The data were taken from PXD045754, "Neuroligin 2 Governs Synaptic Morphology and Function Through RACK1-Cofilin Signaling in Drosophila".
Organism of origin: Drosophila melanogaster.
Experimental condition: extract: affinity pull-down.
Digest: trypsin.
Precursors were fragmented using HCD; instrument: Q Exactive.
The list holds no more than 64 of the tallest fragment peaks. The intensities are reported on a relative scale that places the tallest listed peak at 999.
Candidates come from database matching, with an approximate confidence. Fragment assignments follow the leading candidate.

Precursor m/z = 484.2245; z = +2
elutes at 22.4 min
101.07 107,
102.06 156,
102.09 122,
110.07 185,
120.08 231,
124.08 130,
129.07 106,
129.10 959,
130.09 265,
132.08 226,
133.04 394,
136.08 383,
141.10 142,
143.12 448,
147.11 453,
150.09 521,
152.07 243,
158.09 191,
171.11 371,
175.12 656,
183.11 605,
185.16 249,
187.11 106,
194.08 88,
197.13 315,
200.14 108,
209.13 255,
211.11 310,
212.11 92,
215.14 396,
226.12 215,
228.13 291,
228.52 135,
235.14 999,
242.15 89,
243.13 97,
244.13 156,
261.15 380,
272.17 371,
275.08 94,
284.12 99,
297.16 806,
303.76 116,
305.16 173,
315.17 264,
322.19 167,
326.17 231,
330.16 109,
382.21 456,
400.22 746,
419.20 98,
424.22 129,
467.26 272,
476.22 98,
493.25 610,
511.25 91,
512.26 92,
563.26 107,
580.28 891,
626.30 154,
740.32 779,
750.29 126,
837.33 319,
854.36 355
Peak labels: y1 +R (175.12); y2 +F (322.19); y4 +GN (493.25); y5 +S (580.28); y6 +C(cam) (740.32); y7 +N (854.36); b2 +LN (228.13); y1-NH3 (158.09); y2-NH3 (305.16); y3-NH3 (419.20); y4-NH3 (476.22); y5-NH3 (563.26); y7-NH3 (837.33); b2-NH3 (211.11); a2 (200.14); immonium F (120.08); immonium C(cam) (133.04); b2-NH3 M+1 (212.11)
Best match: LNC(cam)SGNFR
Reliability: secure, 99%
Also possible: none
Formula: C39H62N14O13S
Calculated mass: 966.4341 Da
Precursor error: +0.3 ppm
Share of listed intensity explained: 31%
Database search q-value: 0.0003
Order not shown by the fragments: G5-N6